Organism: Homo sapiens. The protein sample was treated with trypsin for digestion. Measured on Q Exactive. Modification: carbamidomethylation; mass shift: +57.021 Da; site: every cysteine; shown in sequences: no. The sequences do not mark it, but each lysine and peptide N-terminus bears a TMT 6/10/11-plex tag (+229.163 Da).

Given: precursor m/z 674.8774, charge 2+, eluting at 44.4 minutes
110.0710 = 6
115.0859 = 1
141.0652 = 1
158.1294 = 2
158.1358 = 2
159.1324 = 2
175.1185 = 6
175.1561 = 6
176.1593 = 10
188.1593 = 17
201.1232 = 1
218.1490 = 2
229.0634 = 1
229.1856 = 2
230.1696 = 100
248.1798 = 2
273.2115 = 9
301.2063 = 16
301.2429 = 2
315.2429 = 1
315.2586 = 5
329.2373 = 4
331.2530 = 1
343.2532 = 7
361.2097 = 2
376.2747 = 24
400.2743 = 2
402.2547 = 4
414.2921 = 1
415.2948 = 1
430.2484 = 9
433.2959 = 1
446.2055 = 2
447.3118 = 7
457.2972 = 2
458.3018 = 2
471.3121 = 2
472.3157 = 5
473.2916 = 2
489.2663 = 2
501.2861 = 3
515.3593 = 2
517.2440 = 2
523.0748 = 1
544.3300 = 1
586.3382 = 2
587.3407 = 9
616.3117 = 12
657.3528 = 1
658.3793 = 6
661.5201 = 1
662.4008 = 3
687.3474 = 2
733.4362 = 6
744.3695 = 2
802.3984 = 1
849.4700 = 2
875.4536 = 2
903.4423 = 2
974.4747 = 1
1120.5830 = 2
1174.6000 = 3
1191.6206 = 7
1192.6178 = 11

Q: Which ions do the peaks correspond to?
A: {"376.2747": "y1 +K", "447.3118": "y2 +A", "662.4008": "y5 +GGT", "733.4362": "y6 +A", "301.2063": "b1 +A", "430.2484": "b2 +E", "501.2861": "b3 +A", "616.3117": "b4 +D", "687.3474": "b5 +A", "744.3695": "b6 +G", "273.2115": "a1", "402.2547": "a2", "473.2916": "a3", "230.1696": "whole tag"}

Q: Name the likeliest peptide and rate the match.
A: AEADAGGTAK
How sure: 99%